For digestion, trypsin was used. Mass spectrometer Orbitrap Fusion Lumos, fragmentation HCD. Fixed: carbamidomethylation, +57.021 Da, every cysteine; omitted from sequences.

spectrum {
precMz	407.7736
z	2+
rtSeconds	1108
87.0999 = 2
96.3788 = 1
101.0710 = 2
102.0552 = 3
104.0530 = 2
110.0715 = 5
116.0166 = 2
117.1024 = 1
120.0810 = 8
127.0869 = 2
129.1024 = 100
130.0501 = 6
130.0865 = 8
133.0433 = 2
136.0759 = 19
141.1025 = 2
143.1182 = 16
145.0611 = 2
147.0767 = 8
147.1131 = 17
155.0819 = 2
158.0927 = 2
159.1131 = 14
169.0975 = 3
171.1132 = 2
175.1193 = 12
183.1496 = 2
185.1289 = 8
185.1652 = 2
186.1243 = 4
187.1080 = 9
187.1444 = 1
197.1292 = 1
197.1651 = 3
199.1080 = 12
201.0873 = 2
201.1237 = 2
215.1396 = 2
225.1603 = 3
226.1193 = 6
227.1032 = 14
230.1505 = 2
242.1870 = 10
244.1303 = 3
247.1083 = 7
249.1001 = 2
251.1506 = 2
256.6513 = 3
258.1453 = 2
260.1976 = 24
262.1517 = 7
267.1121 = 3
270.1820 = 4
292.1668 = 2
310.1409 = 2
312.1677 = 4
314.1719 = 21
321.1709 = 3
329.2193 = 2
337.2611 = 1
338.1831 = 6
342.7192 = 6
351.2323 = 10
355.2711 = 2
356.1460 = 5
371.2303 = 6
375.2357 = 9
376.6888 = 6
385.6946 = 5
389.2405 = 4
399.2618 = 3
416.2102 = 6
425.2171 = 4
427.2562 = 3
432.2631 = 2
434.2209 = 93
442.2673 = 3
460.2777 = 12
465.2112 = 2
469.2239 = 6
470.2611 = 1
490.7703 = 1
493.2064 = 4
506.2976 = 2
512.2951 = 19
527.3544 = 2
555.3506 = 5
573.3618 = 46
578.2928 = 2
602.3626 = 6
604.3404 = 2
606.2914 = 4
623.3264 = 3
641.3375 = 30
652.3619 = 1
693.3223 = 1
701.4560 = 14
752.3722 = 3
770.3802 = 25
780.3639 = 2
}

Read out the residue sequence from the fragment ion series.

The neutral mass is 813.533 Da for the 2+ precursor at m/z 407.7736.

We read the y series from the C-terminus, starting from water plus a proton (19.018):
y1 147.1131: +128.0953 = K
y2 260.1976: +113.0845 = L/I
y3 389.2405: +129.0429 = E
y4 460.2777: +71.0372 = A
y5 573.3618: +113.0841 = L/I
y6 701.4560: +128.0942 = K
Remainder from the last y ion to MH+: 113.08 = L/I

b ions, from the N-terminus, starting at a proton (1.007):
b2 242.1870: +241.1797 = a mass that would fit K + L/I
b3 355.2711: +113.0841 = L/I
b5 555.3506: +200.0795 = a mass that would fit A + E
Spacing between the final b ion and MH+ minus water: 241.18 = a mass that would fit K + L/I

Sequence matched: LKLAEIK (theoretical mass 813.532 Da). The mass differences alone cannot distinguish L from I.

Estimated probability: 0.99
Explained peaks: 102.0552 (immonium E), 129.1024 (y1-18), 130.0865 (y1-17), 147.1131 (y1), 225.1603 (b2-17), 242.1870 (b2), 260.1976 (y2), 314.1719 (int(LAE)), 337.2611 (b3-18), 342.7192 (y6-17^2), 351.2323 (y6^2), 355.2711 (b3), 371.2303 (y3-18), 389.2405 (y3), 399.2618 (p-17^2), 427.2562 (int(LAEI)), 442.2673 (y4-18), 460.2777 (y4), 527.3544 (a5), 555.3506 (b5), 573.3618 (y5), 701.4560 (y6)
Likely co-fragmented peptide: VSGIPEEHLSR (3+, m/z 408.55): 175.1193 (y1), 187.1080 (b2), 244.1303 (b3), 262.1517 (y2), 375.2357 (y3), 512.2951 (y4), 641.3375 (y5), 770.3802 (y6)